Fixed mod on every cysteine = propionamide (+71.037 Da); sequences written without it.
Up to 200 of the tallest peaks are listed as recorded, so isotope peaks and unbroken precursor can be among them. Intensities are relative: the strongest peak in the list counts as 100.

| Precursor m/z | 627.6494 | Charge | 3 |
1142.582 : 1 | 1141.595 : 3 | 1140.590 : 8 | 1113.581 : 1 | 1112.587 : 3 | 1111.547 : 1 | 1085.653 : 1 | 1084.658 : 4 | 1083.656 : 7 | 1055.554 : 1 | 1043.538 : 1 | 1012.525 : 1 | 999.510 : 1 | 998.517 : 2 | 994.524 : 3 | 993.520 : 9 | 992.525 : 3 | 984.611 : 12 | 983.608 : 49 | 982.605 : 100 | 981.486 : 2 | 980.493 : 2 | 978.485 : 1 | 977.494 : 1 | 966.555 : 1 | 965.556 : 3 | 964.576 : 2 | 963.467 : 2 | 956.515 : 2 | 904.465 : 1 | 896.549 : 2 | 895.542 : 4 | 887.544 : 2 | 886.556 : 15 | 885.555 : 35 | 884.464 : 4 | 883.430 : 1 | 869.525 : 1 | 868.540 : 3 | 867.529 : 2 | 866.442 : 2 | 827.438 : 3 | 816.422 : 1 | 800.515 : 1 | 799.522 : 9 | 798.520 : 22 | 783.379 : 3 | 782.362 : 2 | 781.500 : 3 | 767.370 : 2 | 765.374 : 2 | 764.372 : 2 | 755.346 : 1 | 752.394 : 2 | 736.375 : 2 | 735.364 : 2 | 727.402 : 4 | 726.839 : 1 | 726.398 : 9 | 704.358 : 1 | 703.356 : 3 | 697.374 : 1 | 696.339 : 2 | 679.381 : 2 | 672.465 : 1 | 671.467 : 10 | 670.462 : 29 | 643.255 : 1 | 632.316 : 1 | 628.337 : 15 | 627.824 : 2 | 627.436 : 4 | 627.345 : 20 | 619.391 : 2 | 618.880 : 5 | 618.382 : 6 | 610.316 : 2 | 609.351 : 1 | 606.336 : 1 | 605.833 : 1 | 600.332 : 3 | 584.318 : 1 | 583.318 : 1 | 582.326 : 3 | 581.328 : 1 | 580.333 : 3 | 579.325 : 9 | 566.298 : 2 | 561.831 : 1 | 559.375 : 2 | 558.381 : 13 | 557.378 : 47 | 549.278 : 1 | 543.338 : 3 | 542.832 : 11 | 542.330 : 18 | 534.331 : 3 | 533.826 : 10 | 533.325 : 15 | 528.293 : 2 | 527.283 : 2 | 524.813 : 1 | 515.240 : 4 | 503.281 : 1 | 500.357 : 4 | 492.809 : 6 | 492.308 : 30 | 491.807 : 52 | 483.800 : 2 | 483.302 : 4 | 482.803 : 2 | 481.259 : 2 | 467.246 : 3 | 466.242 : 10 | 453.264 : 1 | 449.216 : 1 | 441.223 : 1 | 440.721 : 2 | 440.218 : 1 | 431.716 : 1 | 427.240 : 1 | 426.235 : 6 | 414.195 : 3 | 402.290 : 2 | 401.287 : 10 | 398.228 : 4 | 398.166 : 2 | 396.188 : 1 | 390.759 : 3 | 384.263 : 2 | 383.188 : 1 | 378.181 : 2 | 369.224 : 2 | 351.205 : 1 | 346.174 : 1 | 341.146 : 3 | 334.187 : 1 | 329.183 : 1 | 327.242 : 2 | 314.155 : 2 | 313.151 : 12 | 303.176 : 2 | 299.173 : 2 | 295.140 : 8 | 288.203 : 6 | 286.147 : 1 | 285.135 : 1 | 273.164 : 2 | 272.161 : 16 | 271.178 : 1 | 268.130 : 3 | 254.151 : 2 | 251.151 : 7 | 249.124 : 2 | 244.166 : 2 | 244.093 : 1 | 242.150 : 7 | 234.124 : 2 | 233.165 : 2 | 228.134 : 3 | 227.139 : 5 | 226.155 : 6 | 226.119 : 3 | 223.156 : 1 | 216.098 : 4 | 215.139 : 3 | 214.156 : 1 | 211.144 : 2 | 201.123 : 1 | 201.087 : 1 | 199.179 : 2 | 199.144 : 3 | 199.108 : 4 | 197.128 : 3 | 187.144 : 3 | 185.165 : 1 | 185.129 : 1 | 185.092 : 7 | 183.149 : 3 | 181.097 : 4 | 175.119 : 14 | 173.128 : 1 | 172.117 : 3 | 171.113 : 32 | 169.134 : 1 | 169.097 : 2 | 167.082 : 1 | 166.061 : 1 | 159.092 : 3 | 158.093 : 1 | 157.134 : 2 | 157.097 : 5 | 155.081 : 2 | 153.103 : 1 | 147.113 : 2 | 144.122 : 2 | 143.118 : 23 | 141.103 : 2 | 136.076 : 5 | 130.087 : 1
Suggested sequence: LGALGPAGDMNGTFLYQR
Estimated confidence: secure
Other candidates: none
Modifications: none; Molecular formula: C83H129N23O25S; Theoretical neutral mass: 1879.9251 Da; Matched intensity: 14%; Cleavages seen: 11 of 17; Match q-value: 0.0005; Neutral mass: 1879.926 Da
Fragment ions: 175.12 -> y1, 303.18 -> y2, 466.24 -> y3, 579.33 -> y4, 726.40 -> y5, 827.44 -> y6, 884.46 -> y7, 171.11 -> b2, 242.15 -> b3, 752.39 -> b9, 883.43 -> b10, 158.09 -> y1-17, 449.22 -> y3-17, 980.49 -> y8-18, 726.84 -> y13-17^2+, 755.35 -> y14-17^2+, 153.10 -> b2-18, 143.12 -> a2, 214.16 -> a3, 136.08 -> imm(Y), 144.12 -> a2 isotope, 172.12 -> b2 isotope, 467.25 -> y3 isotope, 580.33 -> y4 isotope, 727.40 -> y5 isotope

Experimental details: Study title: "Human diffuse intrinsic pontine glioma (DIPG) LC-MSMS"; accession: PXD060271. Sample organism: Homo sapiens. Enzyme: trypsin. The peptide ions were fragmented by HCD; the mass spectrometer was Q Exactive HF.